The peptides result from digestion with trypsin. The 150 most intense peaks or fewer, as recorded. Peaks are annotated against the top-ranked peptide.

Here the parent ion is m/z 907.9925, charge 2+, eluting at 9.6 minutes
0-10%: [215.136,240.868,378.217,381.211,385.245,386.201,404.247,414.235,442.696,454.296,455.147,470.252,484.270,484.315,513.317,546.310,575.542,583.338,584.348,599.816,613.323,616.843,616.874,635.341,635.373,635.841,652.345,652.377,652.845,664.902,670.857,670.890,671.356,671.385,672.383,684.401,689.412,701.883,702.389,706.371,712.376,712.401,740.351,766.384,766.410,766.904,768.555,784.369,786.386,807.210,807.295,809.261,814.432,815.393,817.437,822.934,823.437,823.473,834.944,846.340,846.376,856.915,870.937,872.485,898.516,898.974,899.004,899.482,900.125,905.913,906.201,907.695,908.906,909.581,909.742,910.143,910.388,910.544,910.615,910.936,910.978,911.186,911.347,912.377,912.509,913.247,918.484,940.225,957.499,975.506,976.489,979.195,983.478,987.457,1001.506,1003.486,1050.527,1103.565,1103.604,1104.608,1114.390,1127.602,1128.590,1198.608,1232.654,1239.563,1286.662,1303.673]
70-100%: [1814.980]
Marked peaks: {"404.247": "y4", "817.437": "y9", "918.484": "y10 +T", "975.506": "y11 +G", "1103.604": "y12 +K", "1232.654": "y13 +E", "1303.673": "y14 +A", "652.345": "y14 2+", "701.883": "y15 2+ +V", "766.410": "y16 2+ +E", "822.934": "y17 2+ +L", "872.485": "y18 2+ +V", "583.338": "b6", "712.376": "b7 +E", "1127.602": "b11", "1198.608": "b12 +A", "599.816": "b12 2+", "635.341": "b13 2+ +A", "670.857": "b14 2+ +A", "706.371": "b15 2+ +A", "834.944": "b18 2+ +TGV", "957.499": "y11-H2O", "1286.662": "y14-NH3", "814.432": "y17-NH3 2+", "823.437": "b8-NH3", "898.974": "precursor-H2O 2+", "1814.980": "precursor", "635.841": "b13 2+ M+1", "652.845": "y14 2+ M+1", "671.356": "b14 2+ M+1", "702.389": "y15 2+ M+1", "899.482": "precursor-H2O 2+ M+1", "1104.608": "y12 M+1"}
Peptide call: AVLEVAEKGTEAAAATGVK
Assignment confidence: 90%
Modifications: none
Chemical formula: C78H135N21O28
Theoretical neutral mass: 1813.9785 Da
Precursor mass error: -4.5 ppm
Intensity explained: 76%
Bond coverage: 16 of 18
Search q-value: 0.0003
Residues the ladder does not order: T16-V18